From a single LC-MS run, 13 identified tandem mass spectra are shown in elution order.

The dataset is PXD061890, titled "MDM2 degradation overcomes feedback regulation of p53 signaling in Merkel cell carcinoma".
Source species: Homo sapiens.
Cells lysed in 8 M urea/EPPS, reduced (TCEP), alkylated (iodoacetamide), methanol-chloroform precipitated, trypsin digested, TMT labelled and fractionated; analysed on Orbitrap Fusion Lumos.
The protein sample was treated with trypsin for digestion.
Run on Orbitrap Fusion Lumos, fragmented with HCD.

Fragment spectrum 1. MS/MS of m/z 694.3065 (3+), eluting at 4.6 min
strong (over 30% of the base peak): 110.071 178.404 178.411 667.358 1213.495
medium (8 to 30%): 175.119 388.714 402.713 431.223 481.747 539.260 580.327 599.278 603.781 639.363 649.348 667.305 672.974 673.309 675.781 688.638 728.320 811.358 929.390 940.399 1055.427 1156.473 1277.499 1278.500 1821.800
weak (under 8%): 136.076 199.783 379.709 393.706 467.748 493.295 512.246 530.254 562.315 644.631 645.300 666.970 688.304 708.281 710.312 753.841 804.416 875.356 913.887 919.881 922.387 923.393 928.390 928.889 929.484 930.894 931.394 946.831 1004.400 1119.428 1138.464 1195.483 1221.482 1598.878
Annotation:
175.119,y1 +R
512.246,y4 +SSY
599.278,y5 +S
728.320,y6 +E
875.356,y7 +M[Oxidation]
1004.400,y8 +E
1119.428,y9 +D
1277.499,y11 +GT
493.295,b2 +[TMTpro]-ST
580.327,b3 +S
667.358,b4 +S
804.416,b5 +H
402.713,b5^2+
431.223,b6^2+ +G
481.747,b7^2+ +T
539.260,b8^2+ +D
603.781,b9^2+ +E
710.312,y6-H2O
811.358,y7-CH4SO
940.399,y8-CH4SO
1055.427,y9-CH4SO
1156.473,y10-CH4SO
1213.495,y11-CH4SO
562.315,b3-H2O
649.348,b4-H2O
393.706,b5-H2O^2+
530.254,b8-H2O^2+
639.363,a4
672.974,precursor-CH4SO^3+
688.304,precursor-H2O^3+
688.638,precursor-NH3^3+
110.071,immonium H
136.076,immonium Y
673.309,precursor-CH4SO^3+ isotope
1278.500,y11 isotope
Interpretation: [TMTpro]-STSSHGTDEM[Oxidation]ESSSYR (confident)
Bonds covered: 12 of 15
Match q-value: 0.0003
From protein: PHD finger protein 6 (PHF6, Q8IWS0)
Residues: 181-196
Taxon: Homo sapiens

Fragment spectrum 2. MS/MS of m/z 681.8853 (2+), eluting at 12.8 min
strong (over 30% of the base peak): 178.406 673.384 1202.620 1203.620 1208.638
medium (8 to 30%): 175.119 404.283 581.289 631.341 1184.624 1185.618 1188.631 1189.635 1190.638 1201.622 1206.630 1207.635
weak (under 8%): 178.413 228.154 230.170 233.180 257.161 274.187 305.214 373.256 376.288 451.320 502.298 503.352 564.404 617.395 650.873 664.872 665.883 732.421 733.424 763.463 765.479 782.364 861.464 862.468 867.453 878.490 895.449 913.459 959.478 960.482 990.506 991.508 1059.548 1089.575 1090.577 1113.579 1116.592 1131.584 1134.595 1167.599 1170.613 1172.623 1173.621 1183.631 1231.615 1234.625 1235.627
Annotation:
175.119,y1 +R
274.187,y2 +V
373.256,y3 +V
502.298,y4 +E
631.341,y5 +E
959.478,y8 +VND
404.283,b1 +[TMTpro]-V
503.352,b2 +V
617.395,b3 +N
732.421,b4 +D
861.464,b5 +E
990.506,b6 +E
1089.575,b7 +V
257.161,y2-NH3
376.288,a1
305.214,tag ion
Interpretation: [TMTpro]-VVNDEEVVR (fairly confident)
Bonds covered: 8 of 8
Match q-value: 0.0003
From protein: Small subunit processome component 20 homolog (UTP20, O75691)
Residues: 1812-1820
Taxon: Homo sapiens

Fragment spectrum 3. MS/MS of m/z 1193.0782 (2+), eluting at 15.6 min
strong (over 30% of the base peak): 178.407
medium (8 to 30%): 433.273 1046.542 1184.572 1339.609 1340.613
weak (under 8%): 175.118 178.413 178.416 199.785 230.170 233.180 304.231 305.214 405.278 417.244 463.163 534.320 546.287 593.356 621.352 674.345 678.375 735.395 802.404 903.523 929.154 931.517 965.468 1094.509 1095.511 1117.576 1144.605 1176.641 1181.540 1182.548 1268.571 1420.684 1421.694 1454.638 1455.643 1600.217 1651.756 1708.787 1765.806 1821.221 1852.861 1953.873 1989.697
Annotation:
175.118,y1 +R
417.244,y3 +LE
546.287,y4 +E
674.345,y5 +Q
802.404,y6 +Q
965.468,y7 +Y
1094.509,y8 +E
1181.540,y9 +S
1268.571,y10 +S
1339.609,y11 +A
1454.638,y12 +D
433.273,b1 +[TMTpro]-Q
534.320,b2 +T
621.352,b3 +S
678.375,b4 +G
735.395,b5 +G
931.517,b7 +PV
1046.542,b8 +D
1117.576,b9 +A
1420.684,b12 +SSE
405.278,a1
593.356,a3
903.523,a7
1184.572,precursor-NH3^2+
305.214,tag ion
1095.511,y8 isotope
1182.548,y9 isotope
1340.613,y11 isotope
1421.694,b12 isotope
1455.643,y12 isotope
Interpretation: [TMTpro]-QTSGGPVDASSEYQQELER (confident)
Bonds covered: 16 of 18
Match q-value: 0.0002
From protein: ATP synthase peripheral stalk subunit F6, mitochondrial (ATP5PF, P18859)
Residues: 55-73
Taxon: Homo sapiens

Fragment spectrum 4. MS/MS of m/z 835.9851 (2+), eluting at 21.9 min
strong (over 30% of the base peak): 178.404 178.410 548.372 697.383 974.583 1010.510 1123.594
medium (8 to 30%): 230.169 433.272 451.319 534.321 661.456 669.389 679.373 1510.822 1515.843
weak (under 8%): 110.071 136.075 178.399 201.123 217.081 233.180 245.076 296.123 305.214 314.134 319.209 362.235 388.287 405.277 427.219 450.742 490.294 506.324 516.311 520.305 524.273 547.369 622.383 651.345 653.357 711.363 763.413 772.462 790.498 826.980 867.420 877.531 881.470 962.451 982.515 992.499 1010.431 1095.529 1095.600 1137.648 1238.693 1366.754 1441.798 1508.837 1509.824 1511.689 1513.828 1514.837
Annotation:
451.319,y1 +K[TMTpro]
548.372,y2 +P
661.456,y3 +I
790.498,y4 +E
877.531,y5 +S
974.583,y6 +P
1137.648,y7 +Y
1238.693,y8 +T
362.235,b1 +[TMTpro]-G
433.272,b2 +A
534.321,b3 +T
697.383,b4 +Y
881.470,b6 +PS
1010.510,b7 +E
1123.594,b8 +I
516.311,b3-H2O
679.373,b4-H2O
992.499,b7-H2O
405.277,a2
506.324,a3
669.389,a4
982.515,a7
1095.600,a8
826.980,precursor-H2O^2+
217.081,int SE
296.123,int PSE-H2O
314.134,int PSE
427.219,int PSEI
524.273,int PSEIP
136.075,immonium Y
305.214,tag ion
Interpretation: [TMTpro]-GATYPSEIPK[TMTpro] (confident)
Bonds covered: 9 of 9
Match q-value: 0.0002
From protein: LIM domain only protein 7 (LMO7, Q8WWI1)
Residues: 835-844
Taxon: Homo sapiens

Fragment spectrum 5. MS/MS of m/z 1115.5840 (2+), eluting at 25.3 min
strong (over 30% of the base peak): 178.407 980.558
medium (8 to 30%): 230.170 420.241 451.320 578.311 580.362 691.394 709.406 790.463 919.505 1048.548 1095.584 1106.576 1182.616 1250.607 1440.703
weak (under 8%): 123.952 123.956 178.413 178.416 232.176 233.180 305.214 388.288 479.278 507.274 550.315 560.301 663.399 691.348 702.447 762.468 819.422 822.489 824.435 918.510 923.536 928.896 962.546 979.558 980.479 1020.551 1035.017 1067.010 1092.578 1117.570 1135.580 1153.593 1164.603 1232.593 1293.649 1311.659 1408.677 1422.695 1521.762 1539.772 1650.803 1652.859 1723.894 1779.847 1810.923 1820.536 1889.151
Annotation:
451.320,y1 +K[TMTpro]
580.362,y2 +E
709.406,y3 +E
822.489,y4 +L
923.536,y5 +T
980.558,y6 +G
420.241,b1 +[TMTpro]-D
507.274,b2 +S
578.311,b3 +A
691.394,b4 +L
790.463,b5 +V
919.505,b6 +E
1048.548,b7 +E
1135.580,b8 +S
962.546,y6-H2O
1164.603,y8-NH3
1293.649,y9-NH3
1422.695,y10-NH3
1521.762,y11-NH3
560.301,b3-H2O
1117.570,b8-H2O
1232.593,b9-NH3
479.278,a2
550.315,a3
663.399,a4
762.468,a5
1020.551,a7
1106.576,precursor-NH3^2+
305.214,tag ion
Interpretation: [TMTpro]-DSALVEESNGTLEEK[TMTpro] isolated at M+1 (fairly confident)
Bonds covered: 14 of 14

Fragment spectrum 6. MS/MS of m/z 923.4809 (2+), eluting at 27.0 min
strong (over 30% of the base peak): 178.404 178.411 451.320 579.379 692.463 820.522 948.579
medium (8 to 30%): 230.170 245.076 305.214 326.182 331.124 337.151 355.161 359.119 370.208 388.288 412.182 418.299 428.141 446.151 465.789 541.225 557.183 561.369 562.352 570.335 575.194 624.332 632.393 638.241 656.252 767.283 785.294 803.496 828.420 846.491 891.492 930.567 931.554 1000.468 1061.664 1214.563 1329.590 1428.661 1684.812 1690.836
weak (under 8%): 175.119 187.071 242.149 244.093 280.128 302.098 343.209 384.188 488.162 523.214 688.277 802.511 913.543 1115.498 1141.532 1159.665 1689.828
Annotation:
175.119,y1 +R
343.209,y3 +PA
570.335,y6 +AGV
828.420,y8 +EE
1000.468,y10 +GD
1115.498,y11 +D
1214.563,y12 +V
1329.590,y13 +D
1428.661,y14 +V
418.299,b1 +[TMTpro]-L
632.393,b3 +VD
846.491,b5 +VD
326.182,y3-NH3
305.214,tag ion
Interpretation: [TMTpro]-LVDVDGDEEAGVPAR (fairly confident)
Bonds covered: 9 of 14
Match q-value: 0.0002
From protein: Isoform 3 of RasGAP-activating-like protein 1 (RASAL1, O95294-3)
Residues: 546-560
Taxon: Homo sapiens

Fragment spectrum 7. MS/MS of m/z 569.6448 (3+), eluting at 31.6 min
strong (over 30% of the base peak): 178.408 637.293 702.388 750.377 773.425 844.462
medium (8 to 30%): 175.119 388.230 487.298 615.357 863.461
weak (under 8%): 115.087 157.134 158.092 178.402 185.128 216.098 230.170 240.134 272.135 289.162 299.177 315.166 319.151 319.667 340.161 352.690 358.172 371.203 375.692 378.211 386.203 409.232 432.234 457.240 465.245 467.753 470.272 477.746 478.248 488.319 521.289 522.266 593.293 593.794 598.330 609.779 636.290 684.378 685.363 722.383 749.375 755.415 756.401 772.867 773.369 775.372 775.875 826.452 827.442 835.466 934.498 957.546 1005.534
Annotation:
175.119,y1 +R
289.162,y2 +N
388.230,y3 +V
487.298,y4 +V
615.357,y5 +Q
702.388,y6 +S
773.425,y7 +A
844.462,y8 +A
957.546,y9 +L
465.245,b1 +[TMTpro]-C[Carbamidomethyl]
522.266,b2 +G
637.293,b3 +D
750.377,b4 +L
863.461,b5 +L
934.498,b6 +A
1005.534,b7 +A
158.092,y1-NH3
272.135,y2-NH3
371.203,y3-NH3
470.272,y4-NH3
598.330,y5-NH3
684.378,y6-H2O
685.363,y6-NH3
755.415,y7-H2O
756.401,y7-NH3
378.211,y7-H2O^2+
826.452,y8-H2O
827.442,y8-NH3
722.383,a4
835.466,a5
157.134,int LA-CO
185.128,int LA
216.098,int SQ
315.166,int SQV
358.172,int AASQ
386.203,int ASQV
Interpretation: [TMTpro]-C[Carbamidomethyl]GDLLAASQVVNR (confident)
Bonds covered: 12 of 12
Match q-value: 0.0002
From protein: Nuclear pore complex protein Nup93 (NUP93, Q8N1F7)
Residues: 328-340
Taxon: Homo sapiens

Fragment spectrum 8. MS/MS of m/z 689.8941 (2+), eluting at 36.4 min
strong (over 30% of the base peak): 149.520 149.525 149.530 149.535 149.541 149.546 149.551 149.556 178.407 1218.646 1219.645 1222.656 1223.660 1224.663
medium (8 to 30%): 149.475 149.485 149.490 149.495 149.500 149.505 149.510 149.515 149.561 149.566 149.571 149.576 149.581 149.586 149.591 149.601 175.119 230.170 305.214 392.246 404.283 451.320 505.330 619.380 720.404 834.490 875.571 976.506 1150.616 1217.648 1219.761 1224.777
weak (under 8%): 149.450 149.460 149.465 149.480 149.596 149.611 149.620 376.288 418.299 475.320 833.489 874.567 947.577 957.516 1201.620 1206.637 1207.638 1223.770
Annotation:
175.119,y1 +R
404.283,b1 +[TMTpro]-V
475.320,b2 +A
720.404,b4 +MN
833.489,b5 +I
376.288,a1
305.214,tag ion
Interpretation: [TMTpro]-VAMNILNSGR (fairly confident)
Bonds covered: 5 of 9
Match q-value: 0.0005
From protein: Complex I assembly factor ACAD9, mitochondrial (ACAD9, Q9H845)
Residues: 295-304
Taxon: Homo sapiens

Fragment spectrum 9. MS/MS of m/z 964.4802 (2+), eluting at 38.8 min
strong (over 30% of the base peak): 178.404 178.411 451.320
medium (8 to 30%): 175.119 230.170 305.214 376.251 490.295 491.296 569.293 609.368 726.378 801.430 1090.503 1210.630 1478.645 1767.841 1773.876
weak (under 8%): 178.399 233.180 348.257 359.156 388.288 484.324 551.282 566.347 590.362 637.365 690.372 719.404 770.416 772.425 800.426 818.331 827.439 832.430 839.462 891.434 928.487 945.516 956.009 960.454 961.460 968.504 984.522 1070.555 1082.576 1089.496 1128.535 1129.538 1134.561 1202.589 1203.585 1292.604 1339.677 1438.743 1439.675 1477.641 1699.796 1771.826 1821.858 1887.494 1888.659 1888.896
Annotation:
451.320,y1 +K[TMTpro]
566.347,y2 +D
726.378,y3 +C[Carbamidomethyl]
839.462,y4 +L
968.504,y5 +E
1128.535,y6 +C[Carbamidomethyl]
376.251,b1 +[TMTpro]-A
490.295,b2 +N
637.365,b3 +F
800.426,b4 +Y
960.454,b5 +C[Carbamidomethyl]
1089.496,b6 +E
1202.589,b7 +L
1477.641,b9 +C[Carbamidomethyl]D
348.257,a1
609.368,a3
305.214,tag ion
Interpretation: [TMTpro]-ANFYC[Carbamidomethyl]ELC[Carbamidomethyl]DK[TMTpro] (confident)
Bonds covered: 9 of 9
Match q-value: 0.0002

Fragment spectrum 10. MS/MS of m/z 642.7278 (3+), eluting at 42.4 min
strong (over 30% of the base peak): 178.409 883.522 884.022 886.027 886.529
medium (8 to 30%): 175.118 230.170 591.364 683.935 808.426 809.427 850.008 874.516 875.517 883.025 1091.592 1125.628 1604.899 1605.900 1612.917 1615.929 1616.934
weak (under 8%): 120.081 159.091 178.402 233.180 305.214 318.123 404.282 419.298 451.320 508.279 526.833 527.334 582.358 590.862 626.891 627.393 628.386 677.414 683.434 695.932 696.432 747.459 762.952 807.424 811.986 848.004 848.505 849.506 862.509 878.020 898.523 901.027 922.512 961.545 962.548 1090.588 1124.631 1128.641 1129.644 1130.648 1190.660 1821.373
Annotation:
175.118,y1 +R
874.516,y7
1090.588,y9 +TD
404.282,b1 +[TMTpro]-V
526.833,b4^2+ +K[TMTpro]TD
626.891,b6^2+ +TV
683.434,b7^2+ +L
318.123,y2-NH3
305.214,tag ion
527.334,b4^2+ isotope
627.393,b6^2+ isotope
Interpretation: [TMTpro]-VK[TMTpro]TDTVLILC[Carbamidomethyl]R (fairly confident)
Bonds covered: 6 of 10
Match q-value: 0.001
From protein: Calcyclin-binding protein (CACYBP, Q9HB71)
Residues: 145-155
Taxon: Homo sapiens

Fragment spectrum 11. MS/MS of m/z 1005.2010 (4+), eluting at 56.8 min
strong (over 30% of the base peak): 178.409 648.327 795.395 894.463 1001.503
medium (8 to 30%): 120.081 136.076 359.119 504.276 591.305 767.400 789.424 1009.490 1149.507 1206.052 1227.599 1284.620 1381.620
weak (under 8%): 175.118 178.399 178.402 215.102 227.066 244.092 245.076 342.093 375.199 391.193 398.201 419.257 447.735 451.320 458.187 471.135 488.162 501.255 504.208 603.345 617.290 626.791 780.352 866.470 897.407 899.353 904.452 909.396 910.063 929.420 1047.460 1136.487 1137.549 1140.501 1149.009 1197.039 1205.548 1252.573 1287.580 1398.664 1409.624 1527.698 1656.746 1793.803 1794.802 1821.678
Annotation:
175.118,y1 +R
391.193,y3 +SE
504.276,y4 +L
603.345,y5 +V
789.424,y6 +W
904.452,y7 +D
1001.503,y8 +P
501.255,y8^2+
1227.599,y10 +PE
1284.620,y11 +G
1398.664,y12 +N
1527.698,y13 +E
1656.746,y14 +E
1793.803,y15 +H
897.407,y15^2+
419.257,b1 +[TMTpro]-N
591.305,b3 +GD
648.327,b4 +G
795.395,b5 +F
894.463,b6 +V
1009.490,b7 +D
1137.549,b8 +Q
1252.573,b9 +D
1381.620,b10 +E
1136.487,y19-H2O^2+
767.400,a5
866.470,a6
215.102,int VD
227.066,int DE-H2O
244.092,int DQ
245.076,int DE
359.119,int DQD
458.187,int VDQD
488.162,int DQDE
120.081,immonium F
136.076,immonium Y
1794.802,y15 isotope
Interpretation: [TMTpro]-NGDGFVDQDEYIADM[Oxidation]FSHEENGPEPDWVLSER (confident)
Bonds covered: 22 of 31
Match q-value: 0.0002
From protein: Reticulocalbin-1 (RCN1, Q15293)
Residues: 218-249
Taxon: Homo sapiens

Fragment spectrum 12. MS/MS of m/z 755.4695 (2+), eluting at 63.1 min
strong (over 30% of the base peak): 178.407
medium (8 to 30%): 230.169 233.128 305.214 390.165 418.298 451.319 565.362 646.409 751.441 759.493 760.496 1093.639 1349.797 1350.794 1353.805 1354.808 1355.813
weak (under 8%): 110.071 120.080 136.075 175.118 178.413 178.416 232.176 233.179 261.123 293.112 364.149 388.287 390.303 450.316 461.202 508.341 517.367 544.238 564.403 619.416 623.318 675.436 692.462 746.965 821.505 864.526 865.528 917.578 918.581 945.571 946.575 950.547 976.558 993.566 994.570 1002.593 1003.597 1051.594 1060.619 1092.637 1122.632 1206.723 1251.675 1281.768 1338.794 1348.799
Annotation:
451.319,y1 +K[TMTpro]
508.341,y2 +G
565.362,y3 +G
751.441,y4 +W
864.526,y5 +L
993.566,y6 +E
1092.637,y7 +V
418.298,b1 +[TMTpro]-L
517.367,b2 +V
646.409,b3 +E
759.493,b4 +L
945.571,b5 +W
1002.593,b6 +G
390.303,a1
917.578,a5
305.214,tag ion
Interpretation: [TMTpro]-LVELWGGK[TMTpro] (confident)
Bonds covered: 7 of 7
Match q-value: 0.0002
From protein: Exportin-T (XPOT, O43592)
Residues: 852-859
Taxon: Homo sapiens

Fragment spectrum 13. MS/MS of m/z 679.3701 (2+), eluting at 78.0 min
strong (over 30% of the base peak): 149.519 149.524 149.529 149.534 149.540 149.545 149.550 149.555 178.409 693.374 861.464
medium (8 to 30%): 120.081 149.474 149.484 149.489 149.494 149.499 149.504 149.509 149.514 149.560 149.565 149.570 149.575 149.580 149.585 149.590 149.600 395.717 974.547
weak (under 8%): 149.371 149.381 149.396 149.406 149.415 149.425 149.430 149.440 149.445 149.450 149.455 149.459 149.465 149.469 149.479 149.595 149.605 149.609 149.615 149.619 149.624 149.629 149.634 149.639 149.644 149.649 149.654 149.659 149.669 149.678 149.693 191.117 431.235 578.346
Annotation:
578.346,b3 +[TMTpro]-SSV
693.374,b4 +D
861.464,b6 +PA
974.547,b7 +I
120.081,immonium F
Interpretation: [TMTpro]-SSVDPAIFAF (fairly confident)
Bonds covered: 4 of 9
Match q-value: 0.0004
From protein: von Willebrand factor A domain-containing protein 5A (VWA5A, O00534)
Residues: 777-786
Taxon: Homo sapiens